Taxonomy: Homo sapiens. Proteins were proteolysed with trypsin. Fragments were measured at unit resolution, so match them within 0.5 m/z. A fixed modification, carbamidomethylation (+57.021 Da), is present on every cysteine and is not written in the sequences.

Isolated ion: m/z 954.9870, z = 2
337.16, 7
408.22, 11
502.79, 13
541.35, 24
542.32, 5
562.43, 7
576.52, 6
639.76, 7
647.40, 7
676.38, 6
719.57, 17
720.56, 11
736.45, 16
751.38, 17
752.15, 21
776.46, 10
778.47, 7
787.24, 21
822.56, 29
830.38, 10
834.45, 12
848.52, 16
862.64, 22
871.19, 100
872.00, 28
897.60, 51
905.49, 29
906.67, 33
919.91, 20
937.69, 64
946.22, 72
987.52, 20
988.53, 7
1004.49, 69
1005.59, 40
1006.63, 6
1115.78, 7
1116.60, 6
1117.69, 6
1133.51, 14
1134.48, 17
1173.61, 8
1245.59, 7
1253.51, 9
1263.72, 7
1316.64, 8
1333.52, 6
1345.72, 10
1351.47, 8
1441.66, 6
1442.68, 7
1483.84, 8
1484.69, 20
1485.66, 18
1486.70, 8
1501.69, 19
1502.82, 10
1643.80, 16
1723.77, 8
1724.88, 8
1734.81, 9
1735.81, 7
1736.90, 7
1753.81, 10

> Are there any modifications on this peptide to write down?
None to report.

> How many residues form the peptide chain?
20 residues long.

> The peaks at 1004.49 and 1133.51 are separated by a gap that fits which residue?
The gap equals 129.02 and corresponds to glutamate (E), which has a residue mass of 129.04.

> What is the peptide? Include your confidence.
#1 APPAAPAAEEPGNPGGPPRR - 99%

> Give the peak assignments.
b4+: 337.16
b5+: 408.22
y10++: 502.79
b8+: 647.40
y7+: 736.45
y15++: 751.38
b9+: 776.46
y17++: 822.56
y18++: 871.19
b10+: 905.49
y19++: 919.91
precursor-H2O++: 946.22
y10-NH3+: 987.52
y10-NH3+ 13C: 988.53
y10+: 1004.49
y10+ 13C: 1005.59
y11+: 1133.51
b13+: 1173.61
y12-NH3+: 1245.59
b14-NH3+: 1253.51
y13-NH3+: 1316.64
y13+: 1333.52
y15-NH3+: 1484.69
y15-NH3+ 13C: 1485.66
y15+: 1501.69
y15+ 13C: 1502.82
y17+: 1643.80
y18-NH3+: 1723.77
y18-NH3+ 13C: 1724.88
b19+: 1734.81
b19+ 13C: 1735.81

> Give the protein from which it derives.
Isoform 2 of NHS-like protein 3 (NHSL3, Q9P206-2), residues 5 to 24.

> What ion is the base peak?
m/z 871.19 = y18++; the last 18 residues (PAAPAAEEPGNPGGPPRR), charge 2+.